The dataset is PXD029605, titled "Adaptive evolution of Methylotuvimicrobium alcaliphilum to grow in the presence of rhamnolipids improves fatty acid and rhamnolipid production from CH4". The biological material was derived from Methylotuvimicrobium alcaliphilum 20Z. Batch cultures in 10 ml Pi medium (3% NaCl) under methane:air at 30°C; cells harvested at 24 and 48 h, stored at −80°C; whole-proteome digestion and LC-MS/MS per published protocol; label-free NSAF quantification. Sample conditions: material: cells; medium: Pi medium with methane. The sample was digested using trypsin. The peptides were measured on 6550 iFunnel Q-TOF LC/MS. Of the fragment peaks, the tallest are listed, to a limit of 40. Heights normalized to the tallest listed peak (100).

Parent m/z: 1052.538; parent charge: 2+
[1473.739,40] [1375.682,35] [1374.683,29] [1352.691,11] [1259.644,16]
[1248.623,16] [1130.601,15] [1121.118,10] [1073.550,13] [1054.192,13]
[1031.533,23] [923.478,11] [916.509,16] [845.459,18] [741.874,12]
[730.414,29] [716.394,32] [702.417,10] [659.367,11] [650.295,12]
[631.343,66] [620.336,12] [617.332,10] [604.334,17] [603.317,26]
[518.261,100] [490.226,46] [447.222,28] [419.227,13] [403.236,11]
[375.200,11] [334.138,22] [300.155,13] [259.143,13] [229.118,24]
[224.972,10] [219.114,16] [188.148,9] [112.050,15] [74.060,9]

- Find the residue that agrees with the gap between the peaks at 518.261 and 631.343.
  A residue mass of 113.084, that of leucine or isoleucine (L/I), matches the observed gap of 113.082.

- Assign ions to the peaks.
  {"int AF": 219.114, "b2": 229.118, "b3": 300.155, "y3": 375.200, "int LAFA": 403.236, "a4": 419.227, "b4": 447.222, "y4": 490.226, "b5": 518.261, "y5": 603.317, "b6": 631.343, "a7": 702.417, "y6": 716.394, "b7": 730.414, "y8": 916.509, "y9": 1031.533, "b10": 1073.550, "y10": 1130.601, "y11": 1259.644, "y12": 1374.683, "y12 isotope": 1375.682, "y13": 1473.739}

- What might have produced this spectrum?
  DLAFAIVDEVDSILIDEAR [0.99]

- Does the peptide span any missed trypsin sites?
  Missed cleavages: none.